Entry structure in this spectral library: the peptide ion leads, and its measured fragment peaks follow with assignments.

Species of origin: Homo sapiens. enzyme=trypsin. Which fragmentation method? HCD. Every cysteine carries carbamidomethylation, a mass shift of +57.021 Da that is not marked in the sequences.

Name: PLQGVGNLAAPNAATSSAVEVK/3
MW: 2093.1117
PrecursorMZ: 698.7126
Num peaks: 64
147.113 67 y1
167.082 22
169.098 15 int(AP)
169.134 13
171.113 15 int(AV)
173.093 13 int(AT)
173.128 22
175.119 30
183.150 31 a2
184.108 21 int(PN-CO)
187.108 15
187.145 19
197.128 15
200.104 13
201.124 29
209.140 55
211.144 16 b2
212.103 100 int(PN)
215.140 17
233.128 42
233.165 16
237.135 41
240.135 18 int(AAP)
244.166 19
246.182 27 y2
260.197 14
261.124 21
278.113 14
283.140 66 int(APN)
309.155 19
333.169 29
339.204 26 b3
354.176 19 int(AAPN)
365.182 14
375.225 15 y3
396.228 19 b4
467.296 15 a5
495.297 19 b5
545.328 15 y5
552.284 15
587.305 14 y12 2+
632.359 15 y6
649.331 19 b7-NH3
666.358 61 b7
719.397 42 y7
762.413 19 b8-NH3
779.441 43 b8
800.440 13
820.441 68 y8
833.454 19 b9-NH3
850.468 16
891.479 46 y9
904.487 23 b10-NH3
921.516 32 b10
922.531 19
944.484 13
962.518 32 y10
1036.520 16
1046.563 20
1076.561 29 y11
1137.581 37
1160.594 29
1173.609 46 y12
1300.639 16
Confidence in the match: 99%

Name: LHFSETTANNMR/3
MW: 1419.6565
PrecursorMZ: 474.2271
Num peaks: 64
101.071 12
102.055 40 imm(E)
104.053 17 imm(M)
110.072 68 imm(H)
112.087 5 imm(R-NH3)
115.087 5
120.081 64 imm(F)
129.102 48
130.086 32
136.076 38
143.118 21
145.097 12 int(TA-CO)
147.113 32
155.081 9 int(TA-H2O)
158.093 11 y1-NH3
166.061 24
167.081 17
173.092 9 int(TA)
173.128 12
175.119 50 y1
183.113 33
185.093 11
185.165 5
186.088 10 int(AN)
195.077 12
199.180 9
201.123 19
212.102 8
219.149 11
223.155 13 a2
229.093 8 int(NN)
229.155 9
234.123 22 b4-H2O 2+
251.150 80 b2
260.198 8
285.135 11 int(HF)
289.132 9 y2-NH3
306.158 17 y2
346.140 23
398.218 34 b3
403.169 5
417.745 5
420.201 29 y3
456.274 12
485.249 10 b4
517.222 20 y4-NH3
534.246 100 y4
545.212 11
583.357 9
588.256 14 y5-NH3
596.283 12 b5-H2O
605.282 69 y5
614.297 14 b5
636.325 5
640.380 13
697.330 17 b6-H2O
700.321 10
706.327 29 y6
715.344 10 b6
737.430 51
780.367 10
798.375 12 b7-H2O
834.407 8
847.385 9
Confidence in the match: 99%

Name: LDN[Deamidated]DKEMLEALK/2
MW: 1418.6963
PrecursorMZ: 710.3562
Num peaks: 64
129.103 76 y1-H2O
130.087 35 y1-NH3
147.113 67 y1
157.134 5
183.113 17
201.124 26 a2
209.092 4
226.119 18
229.119 51 b2
243.134 4 int(LE)
244.129 7 int(DK)
247.130 4
260.197 37 y2
294.952 14
314.172 4 int(LEA)
323.136 4
328.079 4
331.235 69 y3
341.145 5
344.145 57 b3
346.090 16 int(DN[Deamidated]D)
373.170 5 int(DKE)
431.181 4 a4
441.162 7 b4-H2O
459.172 30 b4
460.278 23 y4
470.190 6
481.270 6 y8 2+
488.198 8 int(N[Deamidated]DKE)
529.792 4
538.786 100 y9 2+
573.359 30 y5
584.224 4
587.276 7 b5
587.793 5 y10-NH3 2+
596.211 5
596.303 100 y10 2+
631.318 4
653.816 21 y11 2+
670.836 7
697.320 6
698.308 6 b6-H2O
701.348 25 precursor-H2O 2+
704.403 76 y6
716.313 6 b6
732.324 5
746.340 5
815.432 15 y7-H2O
833.444 96 y7
847.352 13 b7
861.360 6
914.401 5
930.464 13
943.466 4
960.439 16 b8
961.544 49 y8
1045.489 12
1047.414 6
1076.569 73 y9
1089.479 25 b9
1160.519 39 b10
1191.596 39 y10
1273.600 32 b11
1292.626 7
Confidence in the match: 99%

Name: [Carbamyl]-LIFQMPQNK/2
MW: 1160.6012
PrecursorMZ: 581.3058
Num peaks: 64
101.071 6 imm(Q)
102.055 6
110.072 8
120.081 53 imm(F)
127.087 5
129.102 55 a1
130.086 7 y1-NH3
133.061 3
136.076 11
147.113 10 y1
155.082 4
157.097 59 b1
157.134 5
159.091 3
165.102 8
171.113 3
173.128 3
175.119 8
183.149 7
199.181 19
201.087 4
201.123 5
211.144 4
215.139 4
221.399 5
226.119 17 int(PQ)
227.176 9
229.118 3
233.165 13
242.186 7 a2
244.128 3 y2-NH3
259.108 3
261.156 24 y2
270.181 44 b2
276.134 26 int(FQ)
288.203 3
301.187 12
340.162 10 int(PQN)
341.145 5
357.158 4 int(QMP)
358.173 3
371.204 4 y3-H2O
372.187 7 y3-NH3
372.225 4
389.217 11 y3
417.249 9 b3
446.327 4
451.230 7
464.337 5
468.256 7 y4-H2O
469.240 14 y4-NH3
486.267 100 y4
559.321 4
572.303 7 precursor-H2O 2+
599.301 4
600.280 3 y5-NH3
617.308 40 y5
727.354 6
728.340 19 y6-NH3
745.366 14 y6
760.447 5
892.434 43 y7
915.526 4
1005.520 10 y8
Confidence in the match: 99%